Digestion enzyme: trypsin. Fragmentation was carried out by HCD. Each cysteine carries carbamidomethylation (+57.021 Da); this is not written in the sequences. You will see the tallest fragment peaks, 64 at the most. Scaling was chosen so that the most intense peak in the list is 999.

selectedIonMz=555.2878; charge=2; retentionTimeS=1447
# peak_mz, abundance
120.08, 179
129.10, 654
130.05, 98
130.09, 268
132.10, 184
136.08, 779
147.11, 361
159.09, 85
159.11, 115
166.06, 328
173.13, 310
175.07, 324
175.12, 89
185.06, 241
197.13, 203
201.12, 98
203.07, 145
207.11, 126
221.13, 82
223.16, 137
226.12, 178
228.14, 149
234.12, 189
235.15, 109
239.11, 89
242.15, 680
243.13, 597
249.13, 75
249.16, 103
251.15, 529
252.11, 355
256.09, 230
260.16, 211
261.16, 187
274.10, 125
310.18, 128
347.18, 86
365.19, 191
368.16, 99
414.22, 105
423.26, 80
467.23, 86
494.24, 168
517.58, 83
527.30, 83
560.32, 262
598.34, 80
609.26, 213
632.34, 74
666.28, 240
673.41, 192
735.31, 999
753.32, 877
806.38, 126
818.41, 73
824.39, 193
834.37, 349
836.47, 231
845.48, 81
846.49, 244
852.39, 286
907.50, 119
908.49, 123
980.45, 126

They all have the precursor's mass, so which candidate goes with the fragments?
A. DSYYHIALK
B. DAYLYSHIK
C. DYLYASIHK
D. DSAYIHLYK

D

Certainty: 0.99
Explained peaks:
147.11: y1+
310.18: y2+
423.26: y3+
560.32: y4+
673.41: y5+
836.47: y6+
907.50: y7+
203.07: b2+
274.10: b3+
129.10: y1-H2O+
130.09: y1-NH3+
185.06: b2-H2O+
256.09: b3-H2O+
175.07: a2+
414.22: int. YIH
527.30: int. YIHL
136.08: imm. Y